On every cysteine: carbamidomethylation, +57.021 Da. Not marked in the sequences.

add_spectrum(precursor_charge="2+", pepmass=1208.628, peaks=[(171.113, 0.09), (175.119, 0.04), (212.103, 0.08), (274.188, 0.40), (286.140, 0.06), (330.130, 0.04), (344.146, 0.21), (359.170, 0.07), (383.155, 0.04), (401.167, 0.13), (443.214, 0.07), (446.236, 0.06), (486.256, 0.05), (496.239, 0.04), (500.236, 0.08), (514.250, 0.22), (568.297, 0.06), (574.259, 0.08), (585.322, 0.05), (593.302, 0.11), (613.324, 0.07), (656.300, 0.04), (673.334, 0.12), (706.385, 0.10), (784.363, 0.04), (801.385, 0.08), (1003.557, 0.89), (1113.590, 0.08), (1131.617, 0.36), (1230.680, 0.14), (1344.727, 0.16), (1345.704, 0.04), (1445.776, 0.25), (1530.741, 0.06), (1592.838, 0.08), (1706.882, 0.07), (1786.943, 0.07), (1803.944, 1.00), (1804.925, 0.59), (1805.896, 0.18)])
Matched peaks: 171.113 (b2) | 175.119 (y1) | 212.103 (int(PN)) | 274.188 (y2) | 330.130 (int(DDV)) | 344.146 (int(LDD)) | 359.170 (int(PNF)) | 443.214 (int(VLDD)) | 446.236 (y4) | 486.256 (a5) | 496.239 (b5-H2O) | 514.250 (b5) | 574.259 (int(PNFTN)) | 585.322 (a6) | 593.302 (y5) | 613.324 (b6) | 673.334 (int(PNFTNV)) | 706.385 (y6) | 1003.557 (y9) | 1131.617 (y10) | 1230.680 (y11) | 1344.727 (y12) | 1445.776 (y13) | 1592.838 (y14) | 1706.882 (y15) | 1803.944 (y16)
Matches: {"AVLDDVPNFTNVQPSLLFGDVR": "firm"}
Share of listed intensity explained: 76%
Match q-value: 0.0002
Observed mass: 2415.241 Da

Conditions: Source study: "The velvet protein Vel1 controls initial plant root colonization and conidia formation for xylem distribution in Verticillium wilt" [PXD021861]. Taxonomy: Verticillium dahliae JR2. Sample conditions: strain: JR2; material: mycelium; medium: potato dextrose medium; time: 72 h growth; extract: GFP-Trap affinity pull-down. Digested with trypsin. Instrument of acquisition: Q Exactive HF. Charge deconvolution was applied to those fragments whose charge was readable.